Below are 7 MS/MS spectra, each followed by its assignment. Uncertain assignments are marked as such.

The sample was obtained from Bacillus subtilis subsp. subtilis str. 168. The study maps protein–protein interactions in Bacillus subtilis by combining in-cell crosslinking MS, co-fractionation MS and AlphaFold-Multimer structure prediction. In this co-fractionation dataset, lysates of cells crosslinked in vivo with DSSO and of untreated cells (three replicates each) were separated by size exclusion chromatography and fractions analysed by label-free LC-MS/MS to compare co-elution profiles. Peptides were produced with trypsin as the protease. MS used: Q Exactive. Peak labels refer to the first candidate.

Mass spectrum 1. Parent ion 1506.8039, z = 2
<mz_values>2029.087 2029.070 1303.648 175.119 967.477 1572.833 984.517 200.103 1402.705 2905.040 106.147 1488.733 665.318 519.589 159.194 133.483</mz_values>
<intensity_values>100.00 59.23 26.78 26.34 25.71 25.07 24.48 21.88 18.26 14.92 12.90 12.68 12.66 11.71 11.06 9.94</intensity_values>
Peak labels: {"175.119": "y1", "1303.648": "y11", "1402.705": "y12", "1572.833": "y14", "2029.087": "y18", "984.517": "b11", "967.477": "b11-NH3", "200.103": "internal AQ"}
Call: GIAQAANTTGVPVIFGIVTTENIEQAIER
ID confidence: 60%
Runners-up: nothing close
Precursor neutral mass: 3011.593 Da

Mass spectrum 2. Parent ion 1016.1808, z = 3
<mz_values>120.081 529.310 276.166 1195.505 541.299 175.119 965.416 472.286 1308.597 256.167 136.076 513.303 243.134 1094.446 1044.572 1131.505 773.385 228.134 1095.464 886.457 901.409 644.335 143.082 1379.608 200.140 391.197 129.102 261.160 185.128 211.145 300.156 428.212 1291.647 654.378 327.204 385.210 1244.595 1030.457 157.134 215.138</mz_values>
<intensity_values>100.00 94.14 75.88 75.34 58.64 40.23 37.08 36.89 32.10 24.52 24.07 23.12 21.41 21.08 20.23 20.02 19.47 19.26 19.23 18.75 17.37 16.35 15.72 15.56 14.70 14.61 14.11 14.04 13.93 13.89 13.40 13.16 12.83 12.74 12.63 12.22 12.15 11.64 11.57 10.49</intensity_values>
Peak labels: {"175.119": "y1", "276.166": "y2", "472.286": "y4", "529.310": "y5", "644.335": "y6", "965.416": "y8", "1094.446": "y9", "1195.505": "y10", "1308.597": "y11", "143.082": "b2", "256.167": "b3", "385.210": "b4", "541.299": "b6", "654.378": "b7", "1044.572": "b10", "228.134": "y4-NH3^2", "1030.457": "y9-CH4SO", "1131.505": "y10-CH4SO", "1244.595": "y11-CH4SO", "1291.647": "b12-NH3", "513.303": "a6", "157.134": "internal AL-CO", "185.128": "internal AL", "215.138": "internal LT", "243.134": "internal LE", "261.160": "internal FL", "300.156": "internal LEG", "391.197": "internal IYN", "120.081": "F immonium", "136.076": "Y immonium"}
Call: AALEGVIYNLYTVFLALTEC[+71.0371]M[+15.9949]DGPVTR
ID confidence: 90%
Runners-up: nothing close
From protein: Gluconokinase (gntK, P12011)
Organism: Bacillus subtilis
Precursor neutral mass: 3045.521 Da

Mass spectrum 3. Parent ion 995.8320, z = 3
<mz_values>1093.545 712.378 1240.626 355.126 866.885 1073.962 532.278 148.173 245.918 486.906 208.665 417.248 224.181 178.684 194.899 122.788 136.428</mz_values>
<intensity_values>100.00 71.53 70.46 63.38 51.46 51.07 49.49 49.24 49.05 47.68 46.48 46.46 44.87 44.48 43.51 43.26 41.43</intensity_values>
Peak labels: {"417.248": "y4", "532.278": "y5", "1093.545": "y10", "1240.626": "y11", "712.378": "b6", "355.126": "b3-H2O"}
Call: EQDLLLSC[+71.0371]GETISSVVFTSM[+15.9949]LLDNGVK
ID confidence: 60%
Runners-up: nothing close
Precursor neutral mass: 2984.474 Da

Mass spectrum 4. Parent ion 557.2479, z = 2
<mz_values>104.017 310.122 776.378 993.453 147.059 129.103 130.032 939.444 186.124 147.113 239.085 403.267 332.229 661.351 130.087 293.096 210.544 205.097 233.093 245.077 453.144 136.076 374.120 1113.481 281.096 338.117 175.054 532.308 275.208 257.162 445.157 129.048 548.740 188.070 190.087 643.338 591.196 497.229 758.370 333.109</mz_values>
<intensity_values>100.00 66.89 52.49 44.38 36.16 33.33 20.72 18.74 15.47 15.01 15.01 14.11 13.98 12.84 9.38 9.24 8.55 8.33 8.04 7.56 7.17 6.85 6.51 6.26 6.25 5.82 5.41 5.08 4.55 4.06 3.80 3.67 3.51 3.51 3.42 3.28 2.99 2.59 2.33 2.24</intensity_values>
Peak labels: {"147.113": "y1", "275.208": "y2", "332.229": "y3", "403.267": "y4", "532.308": "y5", "661.351": "y6", "776.378": "y7", "939.444": "y8", "338.117": "b2", "453.144": "b3", "129.103": "y1-H2O", "130.087": "y1-NH3", "643.338": "y6-H2O", "758.370": "y7-H2O", "147.059": "a1", "310.122": "a2", "548.740": "parent-NH3^2", "1113.481": "parent", "186.124": "internal GK", "245.077": "internal DE", "257.162": "internal AGK", "374.120": "internal DEE", "445.157": "internal DEEA", "136.076": "Y immonium"}
Call: C[+71.0371]YDEEAGKK
ID confidence: 90%
Runners-up: nothing close
From protein: Chorismate synthase (aroC, P31104)
Organism: Bacillus subtilis
Precursor neutral mass: 1112.481 Da

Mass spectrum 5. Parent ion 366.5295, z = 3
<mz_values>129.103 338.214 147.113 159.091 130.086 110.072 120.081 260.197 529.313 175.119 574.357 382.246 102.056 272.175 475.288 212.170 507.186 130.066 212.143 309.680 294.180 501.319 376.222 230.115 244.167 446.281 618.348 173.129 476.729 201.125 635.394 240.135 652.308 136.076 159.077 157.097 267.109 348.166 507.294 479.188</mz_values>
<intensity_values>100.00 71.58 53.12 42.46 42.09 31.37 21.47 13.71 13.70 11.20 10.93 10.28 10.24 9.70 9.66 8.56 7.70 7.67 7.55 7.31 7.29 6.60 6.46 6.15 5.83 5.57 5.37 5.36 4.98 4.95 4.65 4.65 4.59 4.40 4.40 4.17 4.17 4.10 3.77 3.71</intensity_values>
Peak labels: {"147.113": "y1", "260.197": "y2", "446.281": "y3", "652.308": "b5", "129.103": "y1-H2O", "130.086": "y1-NH3", "476.729": "y7-NH3^2", "240.135": "b2-NH3", "120.081": "b2-H2O^2", "102.056": "E immonium", "110.072": "H immonium", "159.091": "W immonium"}
Call: KQEEHWLK
ID confidence: 90%
Runners-up: nothing close
Intensity explained: 57%
Bond coverage: 3 of 7
From protein: Surfactin synthase subunit 1 (srfAA, P27206)
Organism: Bacillus subtilis
Precursor neutral mass: 1096.567 Da

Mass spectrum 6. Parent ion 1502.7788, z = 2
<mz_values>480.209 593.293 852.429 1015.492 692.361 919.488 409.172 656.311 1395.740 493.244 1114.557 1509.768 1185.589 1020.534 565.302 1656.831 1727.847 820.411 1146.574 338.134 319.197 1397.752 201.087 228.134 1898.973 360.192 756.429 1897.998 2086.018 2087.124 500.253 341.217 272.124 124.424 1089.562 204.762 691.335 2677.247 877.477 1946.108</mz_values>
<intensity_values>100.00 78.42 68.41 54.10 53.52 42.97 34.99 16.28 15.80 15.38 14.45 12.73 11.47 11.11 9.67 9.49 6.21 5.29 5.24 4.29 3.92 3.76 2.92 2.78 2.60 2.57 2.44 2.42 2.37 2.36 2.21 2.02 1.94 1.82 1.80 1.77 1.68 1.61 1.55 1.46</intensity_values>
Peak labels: {"319.197": "y3", "493.244": "y4", "656.311": "y5", "852.429": "y7", "1015.492": "y8", "1114.557": "y9", "1185.589": "y10", "1395.740": "y12", "1509.768": "y13", "1656.831": "y14", "1897.998": "y17", "338.134": "b3", "409.172": "b4", "480.209": "b5", "593.293": "b6", "692.361": "b7", "820.411": "b8", "919.488": "b9", "1020.534": "b10", "1089.562": "b11-H2O", "1146.574": "b12-H2O", "565.302": "a6", "201.087": "internal EA", "228.134": "internal VQ", "272.124": "internal EAA", "341.217": "internal IVQ", "360.192": "internal VYP"}
Call: [-17.0265]-QPEAAIVQVTSGLAFNPLAVYPVYC[+71.0371]ATK
ID confidence: 90%
Runners-up: nothing close
From protein: Uncharacterized oxidoreductase DltE (dltE, P39577)
Organism: Bacillus subtilis
Precursor neutral mass: 3003.543 Da

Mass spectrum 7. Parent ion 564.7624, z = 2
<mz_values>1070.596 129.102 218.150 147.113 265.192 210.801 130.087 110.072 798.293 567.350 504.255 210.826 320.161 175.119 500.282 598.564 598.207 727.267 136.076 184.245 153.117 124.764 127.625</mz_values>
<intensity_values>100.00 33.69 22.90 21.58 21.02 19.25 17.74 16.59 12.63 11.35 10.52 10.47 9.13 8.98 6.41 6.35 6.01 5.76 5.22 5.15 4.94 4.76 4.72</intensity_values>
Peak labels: {"147.113": "y1", "218.150": "y2", "598.207": "b5", "798.293": "b7", "129.102": "y1-H2O", "130.087": "y1-NH3", "110.072": "H immonium"}
Call: DTEHDEALAK
ID confidence: 99%
Runners-up: nothing close
Intensity explained: 36%
Bond coverage: 4 of 9
From protein: DNA translocase SftA (sftA, C0SP86)
Organism: Bacillus subtilis
Precursor neutral mass: 1127.510 Da